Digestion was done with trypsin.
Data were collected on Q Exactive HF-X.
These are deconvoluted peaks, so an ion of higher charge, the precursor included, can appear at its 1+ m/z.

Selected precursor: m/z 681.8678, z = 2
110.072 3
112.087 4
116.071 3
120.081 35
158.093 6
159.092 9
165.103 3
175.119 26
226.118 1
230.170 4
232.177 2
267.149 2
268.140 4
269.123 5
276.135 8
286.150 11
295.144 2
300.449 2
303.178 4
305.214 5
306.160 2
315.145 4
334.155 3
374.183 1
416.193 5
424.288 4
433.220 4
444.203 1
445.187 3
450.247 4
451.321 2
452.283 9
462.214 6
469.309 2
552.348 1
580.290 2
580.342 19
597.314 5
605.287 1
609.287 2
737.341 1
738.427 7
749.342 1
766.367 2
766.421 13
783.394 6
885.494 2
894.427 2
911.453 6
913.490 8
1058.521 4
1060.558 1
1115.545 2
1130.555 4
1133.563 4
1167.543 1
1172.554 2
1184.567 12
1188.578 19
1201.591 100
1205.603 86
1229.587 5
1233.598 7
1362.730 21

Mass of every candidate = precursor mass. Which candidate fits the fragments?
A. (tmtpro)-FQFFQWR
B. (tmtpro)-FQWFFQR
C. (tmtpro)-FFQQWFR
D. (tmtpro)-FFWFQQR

B.

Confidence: 99%
Ion assignments: immonium F (120.081); y1 (175.119); parent (1362.730); b2 (580.342); b3 (766.421); y2-NH3 (286.150); immonium W (159.092); b1 (452.283); b4 (913.490); a3 (738.427); y6 (911.453); internal-QWF (462.214); y5 (783.394); y1-NH3 (158.093); y4 (597.314); tag ion (305.214); y2 (303.178); y3-NH3 (433.220); immonium R-NH3 (112.087); a1 (424.288); y3 (450.247); a4 (885.494); y4-NH3 (580.290); y5-NH3 (766.367); y6-NH3 (894.427); b5 (1060.558); a2 (552.348)